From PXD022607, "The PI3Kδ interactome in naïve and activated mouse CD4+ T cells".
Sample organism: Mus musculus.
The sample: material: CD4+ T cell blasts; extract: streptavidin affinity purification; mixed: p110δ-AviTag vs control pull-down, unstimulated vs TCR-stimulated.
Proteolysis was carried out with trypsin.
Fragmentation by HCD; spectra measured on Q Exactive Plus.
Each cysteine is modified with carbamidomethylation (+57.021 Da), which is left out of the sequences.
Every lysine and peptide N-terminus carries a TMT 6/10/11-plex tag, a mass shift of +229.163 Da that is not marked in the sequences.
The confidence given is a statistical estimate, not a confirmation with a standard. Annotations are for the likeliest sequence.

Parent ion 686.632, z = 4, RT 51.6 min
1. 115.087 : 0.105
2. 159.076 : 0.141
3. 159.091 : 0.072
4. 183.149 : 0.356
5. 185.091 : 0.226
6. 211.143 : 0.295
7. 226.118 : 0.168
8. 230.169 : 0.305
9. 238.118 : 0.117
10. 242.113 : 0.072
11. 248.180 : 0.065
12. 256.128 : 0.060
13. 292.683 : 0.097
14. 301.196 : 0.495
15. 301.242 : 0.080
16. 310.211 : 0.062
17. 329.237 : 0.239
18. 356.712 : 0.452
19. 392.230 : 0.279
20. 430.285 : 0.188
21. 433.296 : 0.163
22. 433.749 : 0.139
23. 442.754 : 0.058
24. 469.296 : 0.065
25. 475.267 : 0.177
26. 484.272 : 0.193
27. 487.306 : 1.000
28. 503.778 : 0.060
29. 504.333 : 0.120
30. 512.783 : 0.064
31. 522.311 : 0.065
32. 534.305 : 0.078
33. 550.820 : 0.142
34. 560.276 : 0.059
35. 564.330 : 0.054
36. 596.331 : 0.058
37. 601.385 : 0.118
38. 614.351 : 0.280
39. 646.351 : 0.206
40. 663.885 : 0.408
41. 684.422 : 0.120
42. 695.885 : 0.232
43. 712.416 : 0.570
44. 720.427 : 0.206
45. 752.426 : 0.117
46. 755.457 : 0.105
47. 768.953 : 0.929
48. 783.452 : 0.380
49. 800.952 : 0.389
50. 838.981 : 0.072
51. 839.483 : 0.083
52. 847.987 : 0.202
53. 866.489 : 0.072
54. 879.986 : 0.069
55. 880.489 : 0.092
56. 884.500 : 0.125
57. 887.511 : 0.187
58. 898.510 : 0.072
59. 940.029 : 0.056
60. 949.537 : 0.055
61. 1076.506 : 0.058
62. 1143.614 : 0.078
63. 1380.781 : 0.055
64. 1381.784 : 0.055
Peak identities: y2+ +GK 433.30; y3+ +A 504.33; y7+ 887.51; y8++ +R 522.31; y10++ +TM(ox) 646.35; y11++ +V 695.89; y12++ +L 752.43; y13++ +P 800.95; y13+++ 534.31; y15++ +GT 879.99; b1+ +V 329.24; b2+ +T 430.29; b3+ +G 487.31; b5+ +PQ 712.42; b6+ +A 783.45; b7+ +T 884.50; b10+ +TGT 1143.61; y10-CH4SO++ 614.35; y11-CH4SO++ 663.89; y12-CH4SO++ 720.43; y13-CH4SO++ 768.95; y15-CH4SO++ 847.99; b3-H2O+ 469.30; b7-H2O+ 866.49; a1+ 301.24; a5+ 684.42; a6+ 755.46; TGP-H2O internal 238.12; TGP internal 256.13; PLV internal 310.21; tag ion 230.17; y15++ M+1 880.49
Ranked matches:
1. VTGPQATTGTPLVTM(ox)RPASQAGK (prob. 0.99)
PTMs: oxidation on M15
Molecular formula: C112[13C]8H205N31[15N]2O37S
Theoretical neutral mass: 2742.5104 Da
Bonds covered: 15 of 22
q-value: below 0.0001
Protein match: Host cell factor 1 (Hcfc1, Q61191)
Position in protein: 489-511
Protein's organism: Mus musculus